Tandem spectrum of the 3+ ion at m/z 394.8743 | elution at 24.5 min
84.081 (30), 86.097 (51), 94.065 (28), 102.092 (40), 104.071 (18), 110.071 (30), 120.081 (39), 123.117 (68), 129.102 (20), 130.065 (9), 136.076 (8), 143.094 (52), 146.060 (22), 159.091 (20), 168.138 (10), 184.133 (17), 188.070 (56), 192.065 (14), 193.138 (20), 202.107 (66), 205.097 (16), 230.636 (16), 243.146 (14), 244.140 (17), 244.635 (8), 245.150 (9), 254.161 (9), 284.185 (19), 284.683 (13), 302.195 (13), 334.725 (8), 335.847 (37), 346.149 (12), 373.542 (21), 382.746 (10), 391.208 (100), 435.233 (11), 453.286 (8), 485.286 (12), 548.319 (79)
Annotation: b3 391.208, y4 548.319, immonium L/I 86.097, immonium F 120.081, parent-CH4SO 3+ 373.542, b2 244.140, b4 2+ 244.635, immonium Y 136.076
Leading candidate: SRFPM[+15.9949]PRYI
Chance of being right: 99%
Mods: oxidation on M5
Molecular formula: C54H83N15O13S
Precursor error: -0.4 ppm
Intensity explained: 31%
Bonds covered: 4 of 8
Protein match: Protein transport protein Sec23A (SEC23A, Q15436)
Residues: 698-706
Taxon: Homo sapiens
Measured neutral mass: 1181.601 Da
Residues whose order the peaks leave open: S1-R2, P6-I9

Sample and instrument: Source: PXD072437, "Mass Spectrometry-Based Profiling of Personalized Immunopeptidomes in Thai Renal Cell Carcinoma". Biological source: Homo sapiens. Conditions of this sample: material: kidney tumour tissue; clinical group: renal cell carcinoma; extract: HLA class I immunopeptides (W6/32 immunoprecipitation); fraction: 5. The workflow contained no protease digestion step. The instrument used was Q Exactive HF.